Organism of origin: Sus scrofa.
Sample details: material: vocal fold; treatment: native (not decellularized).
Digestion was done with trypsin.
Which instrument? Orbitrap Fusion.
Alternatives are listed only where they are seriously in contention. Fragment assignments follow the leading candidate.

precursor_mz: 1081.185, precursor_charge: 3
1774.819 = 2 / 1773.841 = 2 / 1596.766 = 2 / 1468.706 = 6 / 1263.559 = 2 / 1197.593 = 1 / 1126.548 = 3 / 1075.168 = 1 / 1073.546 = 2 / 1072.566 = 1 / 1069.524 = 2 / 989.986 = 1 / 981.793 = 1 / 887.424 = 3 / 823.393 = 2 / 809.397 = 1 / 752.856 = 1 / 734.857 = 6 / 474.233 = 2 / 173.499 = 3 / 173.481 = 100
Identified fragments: y4 = 474.23 | y11 = 1069.52 | y12 = 1126.55 | y13 = 1197.59 | y16 = 1468.71 | y16 2+ = 734.86 | y18 = 1596.77 | y22 2+ = 989.99 | b14 = 1263.56 | b18 2+ = 823.39 | b20 = 1773.84 | b20 2+ = 887.42 | parent-H2O 3+ = 1075.17
Top candidate: GPSGPP[+15.9949]GPDGNKGEP[+15.9949]GVLGAP[+15.9949]GTAGPSGPSGLP[+15.9949]GER - outside chance
Observed mass: 3240.533 Da